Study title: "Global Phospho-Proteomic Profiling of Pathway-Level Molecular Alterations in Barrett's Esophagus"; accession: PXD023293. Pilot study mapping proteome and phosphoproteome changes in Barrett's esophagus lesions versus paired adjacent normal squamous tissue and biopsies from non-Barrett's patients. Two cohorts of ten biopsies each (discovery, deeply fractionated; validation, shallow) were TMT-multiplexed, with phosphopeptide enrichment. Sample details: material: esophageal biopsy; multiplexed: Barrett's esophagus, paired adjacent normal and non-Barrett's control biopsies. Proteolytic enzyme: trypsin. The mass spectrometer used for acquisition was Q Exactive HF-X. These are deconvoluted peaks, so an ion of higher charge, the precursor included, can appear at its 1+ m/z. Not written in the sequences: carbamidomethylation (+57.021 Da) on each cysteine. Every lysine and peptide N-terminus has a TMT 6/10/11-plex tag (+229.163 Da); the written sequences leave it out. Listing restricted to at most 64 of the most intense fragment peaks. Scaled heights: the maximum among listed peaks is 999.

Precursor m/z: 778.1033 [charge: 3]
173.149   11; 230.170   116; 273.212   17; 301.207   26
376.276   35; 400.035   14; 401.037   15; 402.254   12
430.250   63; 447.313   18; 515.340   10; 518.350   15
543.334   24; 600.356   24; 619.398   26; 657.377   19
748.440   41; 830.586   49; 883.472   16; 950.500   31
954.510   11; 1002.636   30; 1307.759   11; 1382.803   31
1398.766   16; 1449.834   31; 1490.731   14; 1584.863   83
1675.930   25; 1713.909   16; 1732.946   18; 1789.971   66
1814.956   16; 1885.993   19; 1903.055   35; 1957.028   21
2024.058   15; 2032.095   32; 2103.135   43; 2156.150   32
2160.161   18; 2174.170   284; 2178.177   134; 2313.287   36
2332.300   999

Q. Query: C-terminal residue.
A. Residue: lysine (K).

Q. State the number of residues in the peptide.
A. The peptide has 17 residues.

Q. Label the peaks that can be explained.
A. {"376.276": "y1", "447.313": "y2", "518.350": "y3", "619.398": "y4", "748.440": "y5", "950.500": "y7", "1307.759": "y8", "1449.834": "y10", "1675.930": "y12", "1732.946": "y13", "1789.971": "y14", "1903.055": "y15", "2032.095": "y16", "301.207": "b1", "430.250": "b2", "543.334": "b3", "600.356": "b4", "657.377": "b5", "883.472": "b7", "954.510": "b8", "1382.803": "b10", "1584.863": "b12", "1713.909": "b13", "1814.956": "b14", "1885.993": "b15", "1957.028": "b16", "273.212": "a1", "402.254": "a2", "515.340": "a3", "2332.300": "precursor", "230.170": "whole tag"}

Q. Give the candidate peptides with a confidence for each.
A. AQ[Deamidated]LGGPEAAKSDETAAK (firm)